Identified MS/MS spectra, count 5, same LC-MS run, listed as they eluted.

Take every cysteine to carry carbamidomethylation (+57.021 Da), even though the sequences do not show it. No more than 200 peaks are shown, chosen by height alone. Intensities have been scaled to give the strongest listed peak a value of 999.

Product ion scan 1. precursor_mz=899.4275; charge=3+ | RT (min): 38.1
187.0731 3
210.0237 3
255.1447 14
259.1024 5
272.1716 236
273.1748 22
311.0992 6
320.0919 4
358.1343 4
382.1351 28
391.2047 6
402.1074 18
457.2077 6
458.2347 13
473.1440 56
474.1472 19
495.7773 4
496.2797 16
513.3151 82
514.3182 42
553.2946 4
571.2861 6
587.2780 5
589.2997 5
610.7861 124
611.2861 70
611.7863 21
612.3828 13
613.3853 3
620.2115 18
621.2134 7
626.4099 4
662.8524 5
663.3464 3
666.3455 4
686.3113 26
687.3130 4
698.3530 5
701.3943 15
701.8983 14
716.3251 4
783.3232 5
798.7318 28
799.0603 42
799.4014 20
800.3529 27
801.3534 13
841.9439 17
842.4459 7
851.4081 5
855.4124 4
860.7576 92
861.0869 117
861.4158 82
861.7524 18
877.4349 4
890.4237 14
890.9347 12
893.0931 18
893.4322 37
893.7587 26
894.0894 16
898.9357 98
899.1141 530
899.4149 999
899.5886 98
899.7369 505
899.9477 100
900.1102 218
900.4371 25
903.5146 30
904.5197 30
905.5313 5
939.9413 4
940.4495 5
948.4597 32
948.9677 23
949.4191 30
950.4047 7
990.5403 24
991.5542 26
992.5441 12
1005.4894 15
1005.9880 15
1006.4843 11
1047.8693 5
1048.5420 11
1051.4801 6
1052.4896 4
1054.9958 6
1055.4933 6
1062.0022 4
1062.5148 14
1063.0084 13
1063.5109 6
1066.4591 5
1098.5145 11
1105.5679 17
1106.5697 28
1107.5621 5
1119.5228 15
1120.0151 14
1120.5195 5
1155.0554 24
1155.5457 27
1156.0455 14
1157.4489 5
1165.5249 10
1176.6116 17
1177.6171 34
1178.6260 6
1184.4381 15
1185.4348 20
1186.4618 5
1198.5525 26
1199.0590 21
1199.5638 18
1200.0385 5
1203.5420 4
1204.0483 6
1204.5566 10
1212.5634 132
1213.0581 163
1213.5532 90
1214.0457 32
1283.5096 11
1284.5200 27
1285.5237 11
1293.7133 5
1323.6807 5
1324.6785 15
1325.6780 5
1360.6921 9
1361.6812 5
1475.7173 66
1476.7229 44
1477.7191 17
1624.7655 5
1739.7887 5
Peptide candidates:
* DGELRDNPPGPVIDGSGFREEGEPR isolated at M+1 [0.90]
Molecular formula: C113H175N35O42
Explained peaks: int. GE 187.0731, y2-NH3 255.1447, y2 272.1716, y2 M+1 273.1748, y4 458.2347, b5 571.2861, y5 587.2780, y11 2+ 610.7861, y11 2+ M+1 611.2861, y11 2+ M+2 611.7863, b6 686.3113, b6 M+1 687.3130, y6 716.3251, b7-NH3 783.3232, y22 3+ 798.7318, y22 3+ M+1 799.0603, y22 3+ M+2 799.4014, b7 800.3529, b7 M+1 801.3534, y16 2+ 851.4081, y24 3+ 860.7576, y24 3+ M+1 861.0869, y24 3+ M+2 861.4158, y24 3+ M+3 861.7524, prec-H2O 3+ 893.0931, prec-NH3 3+ 893.4322, prec-NH3 3+ M+1 893.7587, prec-NH3 3+ M+2 894.0894, y18-NH3 2+ 939.9413, y18-NH3 2+ M+1 940.4495, y18 2+ 948.4597, y18 2+ M+1 948.9677, y19 2+ 1005.4894, y19 2+ M+1 1005.9880, y19 2+ M+2 1006.4843, b10 1051.4801, b10 M+1 1052.4896, b20 2+ 1054.9958, b20 2+ M+1 1055.4933, b21 2+ 1119.5228, b21 2+ M+1 1120.0151, b21 2+ M+2 1120.5195, y11-NH3 1203.5420, b23 2+ 1212.5634, b23 2+ M+1 1213.0581, b23 2+ M+2 1213.5532, b23 2+ M+3 1214.0457, b13 1360.6921, b14 1475.7173, b14 M+1 1476.7229, b14 M+2 1477.7191

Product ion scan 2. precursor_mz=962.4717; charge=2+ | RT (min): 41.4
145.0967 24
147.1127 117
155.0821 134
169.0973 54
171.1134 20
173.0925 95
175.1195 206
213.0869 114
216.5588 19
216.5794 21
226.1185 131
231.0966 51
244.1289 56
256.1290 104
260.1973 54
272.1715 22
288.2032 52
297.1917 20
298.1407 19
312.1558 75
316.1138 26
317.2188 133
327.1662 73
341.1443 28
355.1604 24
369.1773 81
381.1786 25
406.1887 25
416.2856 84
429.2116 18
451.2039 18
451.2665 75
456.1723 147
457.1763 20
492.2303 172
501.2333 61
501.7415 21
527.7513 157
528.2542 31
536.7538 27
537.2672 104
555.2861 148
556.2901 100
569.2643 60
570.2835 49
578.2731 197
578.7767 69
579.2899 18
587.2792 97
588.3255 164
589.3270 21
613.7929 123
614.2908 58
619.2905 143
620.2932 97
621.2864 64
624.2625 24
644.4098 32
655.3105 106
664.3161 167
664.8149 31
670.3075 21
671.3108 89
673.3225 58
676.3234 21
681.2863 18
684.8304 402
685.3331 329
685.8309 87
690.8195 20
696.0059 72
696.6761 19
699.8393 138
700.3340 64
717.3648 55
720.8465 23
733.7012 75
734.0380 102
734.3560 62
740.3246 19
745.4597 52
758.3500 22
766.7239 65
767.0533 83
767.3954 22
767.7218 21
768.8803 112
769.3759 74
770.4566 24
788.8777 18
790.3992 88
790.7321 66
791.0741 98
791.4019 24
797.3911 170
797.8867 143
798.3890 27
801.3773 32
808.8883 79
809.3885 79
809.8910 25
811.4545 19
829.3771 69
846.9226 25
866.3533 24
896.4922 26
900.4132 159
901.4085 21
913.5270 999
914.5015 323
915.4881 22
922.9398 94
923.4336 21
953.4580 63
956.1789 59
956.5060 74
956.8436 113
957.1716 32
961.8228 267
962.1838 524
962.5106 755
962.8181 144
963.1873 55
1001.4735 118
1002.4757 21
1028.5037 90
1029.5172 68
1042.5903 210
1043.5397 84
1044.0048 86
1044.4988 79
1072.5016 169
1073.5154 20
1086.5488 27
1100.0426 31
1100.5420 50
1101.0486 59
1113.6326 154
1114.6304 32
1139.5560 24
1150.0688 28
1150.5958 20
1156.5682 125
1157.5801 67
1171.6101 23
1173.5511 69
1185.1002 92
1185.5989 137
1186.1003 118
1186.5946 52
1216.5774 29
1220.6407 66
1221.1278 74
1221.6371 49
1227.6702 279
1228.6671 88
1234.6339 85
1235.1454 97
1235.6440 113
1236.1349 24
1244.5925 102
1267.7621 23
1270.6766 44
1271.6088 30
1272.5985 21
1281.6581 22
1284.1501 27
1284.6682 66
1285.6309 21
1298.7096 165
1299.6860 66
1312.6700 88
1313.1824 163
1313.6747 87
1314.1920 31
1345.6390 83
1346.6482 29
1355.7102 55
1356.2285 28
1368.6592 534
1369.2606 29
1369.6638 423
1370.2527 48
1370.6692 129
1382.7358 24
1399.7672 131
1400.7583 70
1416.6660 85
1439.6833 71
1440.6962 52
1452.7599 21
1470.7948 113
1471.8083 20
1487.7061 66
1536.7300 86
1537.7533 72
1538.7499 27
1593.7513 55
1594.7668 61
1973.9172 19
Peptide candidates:
* ETVGPAPDQDPVEHYLR isolated at M+1 [0.99]
Molecular formula: C84H127N23O29
Explained peaks: y1 175.1195, b2-H2O 213.0869, int. GPA 226.1185, b2 231.0966, y2 288.2032, b3-H2O 312.1558, int. PDQ 341.1443, b4-H2O 369.1773, int. PAPD 381.1786, y3 451.2665, int. PDQD 456.1723, int. PDQD M+1 457.1763, b6-H2O 537.2672, b6 555.2861, b6 M+1 556.2901, y9-NH3 2+ 570.2835, y4 588.3255, y4 M+1 589.3270, int. PAPDQD 624.2625, y11-NH3 2+ 676.3234, y11 2+ 684.8304, y11 2+ M+1 685.3331, y11 2+ M+2 685.8309, y5 717.3648, y13 2+ 768.8803, y13 2+ M+1 769.3759, y14-NH3 2+ 788.8777, y14 2+ 797.3911, y14 2+ M+1 797.8867, y14 2+ M+2 798.3890, y15 2+ 846.9226, prec-NH3 2+ 953.4580, y8 1028.5037, y9-NH3 1139.5560, y9 1156.5682, y9 M+1 1157.5801, y10 1271.6088, y11 1368.6592, y11 M+1 1369.6638, y11 M+2 1370.6692, y12 1439.6833, y12 M+1 1440.6962, y13 1536.7300, y14 1593.7513, y14 M+1 1594.7668

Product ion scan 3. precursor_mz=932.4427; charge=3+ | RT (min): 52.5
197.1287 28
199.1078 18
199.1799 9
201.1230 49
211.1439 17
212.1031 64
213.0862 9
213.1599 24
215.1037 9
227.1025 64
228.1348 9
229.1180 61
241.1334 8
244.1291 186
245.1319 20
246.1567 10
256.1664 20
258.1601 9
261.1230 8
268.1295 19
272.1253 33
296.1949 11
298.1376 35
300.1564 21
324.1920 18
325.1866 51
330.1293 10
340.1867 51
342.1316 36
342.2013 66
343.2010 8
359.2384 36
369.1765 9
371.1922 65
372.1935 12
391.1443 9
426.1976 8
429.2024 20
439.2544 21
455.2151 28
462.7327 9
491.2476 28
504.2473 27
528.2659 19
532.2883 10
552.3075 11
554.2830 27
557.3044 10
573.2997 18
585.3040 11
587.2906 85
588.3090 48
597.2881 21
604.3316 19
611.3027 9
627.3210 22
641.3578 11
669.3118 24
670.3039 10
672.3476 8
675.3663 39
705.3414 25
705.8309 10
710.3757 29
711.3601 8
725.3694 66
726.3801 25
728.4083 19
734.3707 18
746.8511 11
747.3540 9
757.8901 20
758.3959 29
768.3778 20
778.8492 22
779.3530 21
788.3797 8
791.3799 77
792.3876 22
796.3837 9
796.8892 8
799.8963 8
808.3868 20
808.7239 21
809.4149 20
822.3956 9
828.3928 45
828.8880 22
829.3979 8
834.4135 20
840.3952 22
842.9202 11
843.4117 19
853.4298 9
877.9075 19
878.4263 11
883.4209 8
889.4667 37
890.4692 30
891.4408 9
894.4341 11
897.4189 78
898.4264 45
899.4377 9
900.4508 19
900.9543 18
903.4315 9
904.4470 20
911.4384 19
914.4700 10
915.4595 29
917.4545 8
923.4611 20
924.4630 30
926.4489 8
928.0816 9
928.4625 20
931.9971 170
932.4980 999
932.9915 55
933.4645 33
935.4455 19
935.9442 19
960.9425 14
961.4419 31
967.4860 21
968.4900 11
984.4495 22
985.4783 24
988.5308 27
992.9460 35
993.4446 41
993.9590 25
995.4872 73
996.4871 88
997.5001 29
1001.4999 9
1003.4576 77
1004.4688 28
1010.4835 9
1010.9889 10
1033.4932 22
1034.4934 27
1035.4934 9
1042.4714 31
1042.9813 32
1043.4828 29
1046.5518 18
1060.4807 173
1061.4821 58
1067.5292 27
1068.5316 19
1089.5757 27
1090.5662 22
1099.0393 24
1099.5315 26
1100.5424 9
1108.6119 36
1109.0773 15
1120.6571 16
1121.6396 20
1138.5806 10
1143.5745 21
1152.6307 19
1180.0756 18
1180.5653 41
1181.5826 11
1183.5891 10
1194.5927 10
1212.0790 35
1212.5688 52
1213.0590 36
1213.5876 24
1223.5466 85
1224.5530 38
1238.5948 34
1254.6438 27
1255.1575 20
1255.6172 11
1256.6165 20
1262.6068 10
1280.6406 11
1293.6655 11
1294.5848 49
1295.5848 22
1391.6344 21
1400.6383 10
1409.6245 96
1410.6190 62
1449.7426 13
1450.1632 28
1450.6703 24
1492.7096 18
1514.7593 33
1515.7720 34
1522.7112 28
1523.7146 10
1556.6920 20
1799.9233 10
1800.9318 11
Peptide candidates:
* VGVDPELVDDVVM(ox)GNGNAVGDHGGDIAR isolated at M+2 [0.99]
Molecular formula: C115H185N35O44S
Explained peaks: int. AVG 228.1348, y2 246.1567, b3 256.1664, int. GVD 272.1253, int. DIA 300.1564, int. ELV-H2O 324.1920, int. VDD 330.1293, int. PEL 340.1867, int. DPE 342.1316, int. ELV 342.2013, a4 343.2010, y3 359.2384, int. GVDP 369.1765, b4 371.1922, b4 M+1 372.1935, int. VDDV 429.2024, int. PELV 439.2544, int. DPEL 455.2151, int. PELVD 554.2830, y6 588.3090, b6 597.2881, int. PELVDD 669.3118, y15 2+ 705.3414, b7 710.3757, y7 725.3694, y16-CH4SO 2+ 746.8511, y16-CH4SO 2+ M+1 747.3540, y16 2+ 778.8492, y16 2+ M+1 779.3530, y17-CH4SO 2+ 796.3837, y17-CH4SO 2+ M+1 796.8892, y8-H2O 822.3956, y17 2+ 828.3928, y17 2+ M+1 828.8880, y8 840.3952, y18 2+ 877.9075, y9 897.4189, y9 M+1 898.4264, y9 M+2 899.4377, y19-CH4SO 2+ 903.4315, b9 924.4630, y19 2+ 935.4455, y19 2+ M+1 935.9442, y20-CH4SO 2+ 960.9425, y20-CH4SO 2+ M+1 961.4419, y20-NH3 2+ 984.4495, y20 2+ 992.9460, y20 2+ M+1 993.4446, y10 996.4871, y21-CH4SO 2+ 1010.4835, y21-CH4SO 2+ M+1 1010.9889, y21-H2O 2+ 1033.4932, y21 2+ 1042.4714, y21 2+ M+1 1042.9813, y21 2+ M+2 1043.4828, y11 1067.5292, y11 M+1 1068.5316, y22 2+ 1099.0393, y22 2+ M+1 1099.5315, b11 1138.5806, y24-CH4SO 2+ 1180.0756, y24 2+ 1212.0790, y13 1238.5948, y15-H2O 1391.6344, y15 1409.6245, y15 M+1 1410.6190, y16 1556.6920

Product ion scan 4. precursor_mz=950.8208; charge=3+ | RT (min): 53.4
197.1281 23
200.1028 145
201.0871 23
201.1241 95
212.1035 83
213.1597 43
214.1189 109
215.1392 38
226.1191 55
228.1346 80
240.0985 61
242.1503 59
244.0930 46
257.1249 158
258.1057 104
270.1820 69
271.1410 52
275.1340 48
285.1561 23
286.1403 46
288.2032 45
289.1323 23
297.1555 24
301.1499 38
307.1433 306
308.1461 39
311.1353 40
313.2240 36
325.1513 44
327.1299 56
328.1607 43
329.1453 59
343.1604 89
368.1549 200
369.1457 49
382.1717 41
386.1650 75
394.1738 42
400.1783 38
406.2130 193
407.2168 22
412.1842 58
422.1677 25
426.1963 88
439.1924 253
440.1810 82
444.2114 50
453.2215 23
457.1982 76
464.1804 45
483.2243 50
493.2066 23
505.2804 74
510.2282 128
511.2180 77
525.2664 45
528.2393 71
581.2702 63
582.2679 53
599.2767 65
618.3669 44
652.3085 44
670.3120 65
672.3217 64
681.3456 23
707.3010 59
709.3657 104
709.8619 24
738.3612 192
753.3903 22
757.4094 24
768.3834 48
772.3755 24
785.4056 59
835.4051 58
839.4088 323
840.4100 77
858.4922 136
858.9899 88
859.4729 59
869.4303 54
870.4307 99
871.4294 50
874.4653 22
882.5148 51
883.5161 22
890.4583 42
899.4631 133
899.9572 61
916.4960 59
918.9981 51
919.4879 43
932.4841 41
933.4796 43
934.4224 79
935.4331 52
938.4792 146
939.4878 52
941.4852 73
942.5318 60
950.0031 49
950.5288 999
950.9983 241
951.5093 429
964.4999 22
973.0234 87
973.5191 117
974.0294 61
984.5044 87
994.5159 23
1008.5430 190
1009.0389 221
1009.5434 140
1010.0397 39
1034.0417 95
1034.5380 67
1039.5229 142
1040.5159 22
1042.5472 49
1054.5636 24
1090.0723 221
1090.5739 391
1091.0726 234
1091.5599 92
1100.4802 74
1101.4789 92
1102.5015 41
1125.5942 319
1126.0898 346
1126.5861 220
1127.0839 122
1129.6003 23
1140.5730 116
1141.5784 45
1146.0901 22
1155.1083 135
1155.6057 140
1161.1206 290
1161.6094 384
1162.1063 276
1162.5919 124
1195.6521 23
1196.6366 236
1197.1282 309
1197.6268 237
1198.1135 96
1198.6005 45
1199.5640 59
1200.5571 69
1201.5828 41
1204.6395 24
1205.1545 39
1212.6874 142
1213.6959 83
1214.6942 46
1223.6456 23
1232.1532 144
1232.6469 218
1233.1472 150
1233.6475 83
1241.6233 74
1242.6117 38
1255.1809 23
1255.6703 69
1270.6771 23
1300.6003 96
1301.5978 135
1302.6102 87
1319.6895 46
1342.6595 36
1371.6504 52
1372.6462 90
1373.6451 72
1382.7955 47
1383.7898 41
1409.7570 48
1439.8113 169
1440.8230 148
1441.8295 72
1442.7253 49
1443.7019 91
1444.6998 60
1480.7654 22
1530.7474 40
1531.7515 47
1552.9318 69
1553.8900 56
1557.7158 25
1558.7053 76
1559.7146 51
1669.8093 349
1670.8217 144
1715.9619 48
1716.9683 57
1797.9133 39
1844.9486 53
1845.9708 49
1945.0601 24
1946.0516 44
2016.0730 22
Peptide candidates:
* EGAQAAAAYANDYLGGIGGRPVQLVVCK isolated at M+2 [0.99]
Molecular formula: C124H198N36O39S
Explained peaks: int. AAA 214.1189, int. LGG 228.1346, b3-H2O 240.0985, int. GAQ 257.1249, b3 258.1057, int. AQA 271.1410, int. AAAA 285.1561, y2-H2O 289.1323, y2 307.1433, y2 M+1 308.1461, int. GAQA 328.1607, b4-H2O 368.1549, b4-NH3 369.1457, b4 386.1650, y3 406.2130, y3 M+1 407.2168, b5-H2O 439.1924, b5-NH3 440.1810, b5 457.1982, int. YAND 464.1804, y4 505.2804, b6-H2O 510.2282, b6-NH3 511.2180, b6 528.2393, b7-H2O 581.2702, b7 599.2767, y5 618.3669, b8-H2O 652.3085, b8 670.3120, y16 2+ 858.4922, y16 2+ M+1 858.9899, y8 942.5318, y18-NH3 2+ 964.4999, y18 2+ 973.0234, y18 2+ M+1 973.5191, y18 2+ M+2 974.0294, y19 2+ 1008.5430, y19 2+ M+1 1009.0389, y19 2+ M+2 1009.5434, y19 2+ M+3 1010.0397, y20 2+ 1090.0723, y20 2+ M+1 1090.5739, y20 2+ M+2 1091.0726, y21 2+ 1125.5942, y21 2+ M+1 1126.0898, y21 2+ M+2 1126.5861, y21 2+ M+3 1127.0839, y22 2+ 1161.1206, y11-NH3 1195.6521, y23 2+ 1196.6366, y23 2+ M+1 1197.1282, y23 2+ M+2 1197.6268, y11 1212.6874, y11 M+1 1213.6959, y11 M+2 1214.6942, y24-NH3 2+ 1223.6456, y24 2+ 1232.1532, y24 2+ M+1 1232.6469, y24 2+ M+2 1233.1472, y24 2+ M+3 1233.6475, b27-H2O 2+ 1342.6595, y13 1382.7955, y13 M+1 1383.7898, y14 1439.8113, y14 M+1 1440.8230, y14 M+2 1441.8295, y16 1715.9619, y16 M+1 1716.9683, y18 1945.0601, y18 M+1 1946.0516, y19 2016.0730

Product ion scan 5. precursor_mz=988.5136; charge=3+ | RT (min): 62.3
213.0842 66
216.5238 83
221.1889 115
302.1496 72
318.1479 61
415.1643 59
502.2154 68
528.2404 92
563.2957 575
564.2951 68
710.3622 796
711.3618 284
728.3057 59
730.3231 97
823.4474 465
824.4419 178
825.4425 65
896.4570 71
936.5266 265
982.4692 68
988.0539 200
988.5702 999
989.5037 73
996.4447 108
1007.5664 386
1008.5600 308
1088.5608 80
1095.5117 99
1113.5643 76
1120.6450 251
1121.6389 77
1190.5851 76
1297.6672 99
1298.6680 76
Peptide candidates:
* GEDDLSLPDAMIVGTSQILALLFPGFSR isolated at M+1 [0.90]
Molecular formula: C133H212N32O42S
Explained peaks: int. FPG 302.1496, int. PDAM 415.1643, y5 563.2957, y5 M+1 564.2951, y6 710.3622, y6 M+1 711.3618, b7 730.3231, y7 823.4474, y8 936.5266, y9 1007.5664, y10 1120.6450, y10 M+1 1121.6389

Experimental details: Sample source (organism): Frankia alni ACN14a. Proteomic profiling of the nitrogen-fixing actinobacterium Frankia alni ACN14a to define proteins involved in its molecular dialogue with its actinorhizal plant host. Conditions of this sample: strain: ACN14a. Proteolysis: trypsin. The mass spectrometer used for acquisition was Q Exactive.